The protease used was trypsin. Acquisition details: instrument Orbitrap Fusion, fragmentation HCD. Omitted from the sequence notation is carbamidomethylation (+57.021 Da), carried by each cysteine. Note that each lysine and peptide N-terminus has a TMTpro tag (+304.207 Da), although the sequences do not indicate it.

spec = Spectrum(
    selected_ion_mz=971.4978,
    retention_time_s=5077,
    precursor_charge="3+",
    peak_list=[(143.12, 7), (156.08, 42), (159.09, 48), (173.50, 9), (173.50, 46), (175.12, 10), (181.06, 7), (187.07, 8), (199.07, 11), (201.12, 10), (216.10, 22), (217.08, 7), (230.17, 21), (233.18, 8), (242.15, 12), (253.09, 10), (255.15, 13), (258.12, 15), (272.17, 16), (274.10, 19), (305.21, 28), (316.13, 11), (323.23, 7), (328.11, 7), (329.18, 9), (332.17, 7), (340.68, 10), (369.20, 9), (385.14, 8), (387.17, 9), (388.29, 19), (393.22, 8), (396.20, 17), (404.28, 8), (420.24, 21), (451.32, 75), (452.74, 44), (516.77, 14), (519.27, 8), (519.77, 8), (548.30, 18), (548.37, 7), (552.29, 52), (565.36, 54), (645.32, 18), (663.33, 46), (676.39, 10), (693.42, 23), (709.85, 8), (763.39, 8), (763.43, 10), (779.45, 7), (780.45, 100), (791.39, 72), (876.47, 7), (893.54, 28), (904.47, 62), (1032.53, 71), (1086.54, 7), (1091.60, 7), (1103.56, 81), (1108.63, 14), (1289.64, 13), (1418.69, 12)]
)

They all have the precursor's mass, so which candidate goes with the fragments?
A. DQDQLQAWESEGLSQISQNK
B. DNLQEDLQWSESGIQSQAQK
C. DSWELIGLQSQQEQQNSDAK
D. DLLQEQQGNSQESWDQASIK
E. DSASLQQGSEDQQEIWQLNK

Option A: DQDQLQAWESEGLSQISQNK.

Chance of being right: 99%
Peaks accounted for:
y1: 451.32
y2: 565.36
y3: 693.42
y4: 780.45
y5: 893.54
y7: 1108.63
b1: 420.24
b2: 548.30
b3: 663.33
b4: 791.39
b5: 904.47
b6: 1032.53
b7: 1103.56
b8: 1289.64
b9: 1418.69
y3-NH3: 676.39
y4-NH3: 763.43
y7-NH3: 1091.60
b7-NH3: 1086.54
a4: 763.39
a5: 876.47
int. EG: 187.07
int. ES-H2O: 199.07
int. LS: 201.12
int. SQ: 216.10
int. ES: 217.08
int. QL: 242.15
int. AW: 258.12
int. SEG: 274.10
int. WE: 316.13
int. LSQ: 329.18
int. AWE: 387.17
Imm-W: 159.09
tag ion: 305.21